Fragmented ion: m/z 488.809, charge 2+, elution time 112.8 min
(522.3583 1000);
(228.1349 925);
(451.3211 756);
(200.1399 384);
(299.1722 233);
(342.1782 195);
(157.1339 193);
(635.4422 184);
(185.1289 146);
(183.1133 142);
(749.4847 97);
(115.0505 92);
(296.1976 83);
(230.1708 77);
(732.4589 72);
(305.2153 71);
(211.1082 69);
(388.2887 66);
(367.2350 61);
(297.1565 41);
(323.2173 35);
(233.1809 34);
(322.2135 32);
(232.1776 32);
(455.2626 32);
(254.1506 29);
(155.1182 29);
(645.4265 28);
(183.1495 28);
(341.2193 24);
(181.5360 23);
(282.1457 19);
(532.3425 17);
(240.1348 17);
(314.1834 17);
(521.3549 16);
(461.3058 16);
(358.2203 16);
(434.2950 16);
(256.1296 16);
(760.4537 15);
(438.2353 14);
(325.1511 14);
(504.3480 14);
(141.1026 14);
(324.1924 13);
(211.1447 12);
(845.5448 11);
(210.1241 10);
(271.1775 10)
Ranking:
1) GGILNAK[TMTpro], probability 75%
Measured neutral mass: 975.603 Da
Fragment matches: [(115.0505, "b2"), (200.1399, "a3"), (210.1241, "b3-H2O"), (228.1349, "b3"), (299.1722, "LNA internal"), (305.2153, "whole tag"), (341.2193, "b4"), (434.2950, "y1-NH3"), (438.2353, "b5-NH3"), (451.3211, "y1"), (455.2626, "b5"), (504.3480, "y2-H2O"), (522.3583, "y2"), (732.4589, "y4-NH3"), (749.4847, "y4"), (845.5448, "y5-NH3")]

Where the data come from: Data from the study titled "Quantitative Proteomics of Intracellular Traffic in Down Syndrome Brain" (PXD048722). Sample from Mus musculus. Sample conditions: strain: Ts65Dn x B6C3F1 offspring; material: cerebral cortex synaptic fraction; extract: Triton-insoluble synaptic fraction. Enzymatic digestion was performed using trypsin. Instrument used: Orbitrap Fusion.